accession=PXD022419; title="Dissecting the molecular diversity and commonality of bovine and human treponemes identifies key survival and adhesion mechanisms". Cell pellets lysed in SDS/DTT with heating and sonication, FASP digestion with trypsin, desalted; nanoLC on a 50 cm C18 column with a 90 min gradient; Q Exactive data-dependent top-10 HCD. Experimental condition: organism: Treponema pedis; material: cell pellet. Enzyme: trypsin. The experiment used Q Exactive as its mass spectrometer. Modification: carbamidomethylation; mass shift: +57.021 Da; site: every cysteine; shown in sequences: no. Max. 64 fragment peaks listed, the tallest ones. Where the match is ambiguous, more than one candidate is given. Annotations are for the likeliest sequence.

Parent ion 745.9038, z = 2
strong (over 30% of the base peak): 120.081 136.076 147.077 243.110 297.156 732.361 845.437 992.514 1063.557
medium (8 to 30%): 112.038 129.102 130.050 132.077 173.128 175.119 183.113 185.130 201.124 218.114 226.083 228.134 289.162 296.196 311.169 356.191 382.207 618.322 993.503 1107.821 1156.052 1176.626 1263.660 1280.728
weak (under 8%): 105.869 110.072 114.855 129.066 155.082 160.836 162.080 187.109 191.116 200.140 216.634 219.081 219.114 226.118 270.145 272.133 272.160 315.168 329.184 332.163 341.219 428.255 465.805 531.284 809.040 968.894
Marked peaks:
- 175.12: y_1
- 289.16: y_2
- 531.28: y_4
- 618.32: y_5
- 732.36: y_6
- 845.44: y_7
- 992.51: y_8
- 1063.56: y_9
- 1176.63: y_10
- 1263.66: y_11
- 129.07: b_2
- 228.13: b_3
- 315.17: b_4
- 428.26: b_5
- 272.13: y_2-NH3
- 297.16: b_4-H2O
- 200.14: a_3
- 173.13: internal SI-CO
- 183.11: internal SI-H2O
- 185.13: internal IA
- 187.11: internal VS
- 191.12: internal AF-CO
- 201.12: internal SI
- 219.11: internal AF
- 272.16: internal SIA
- 120.08: imm(F)
Top hit: AGVSIAFINSIENR (confidence 99%)
Modified residues: none
Molecular formula: C65H107N19O21
Monoisotopic mass: 1489.7889 Da
Bond coverage: 11 of 13
Protein: DNA-binding protein (TPE_0634, S5ZSQ4)
Observed mass: 1489.793 Da
Residues the ladder does not order: A1-G2, I11-E12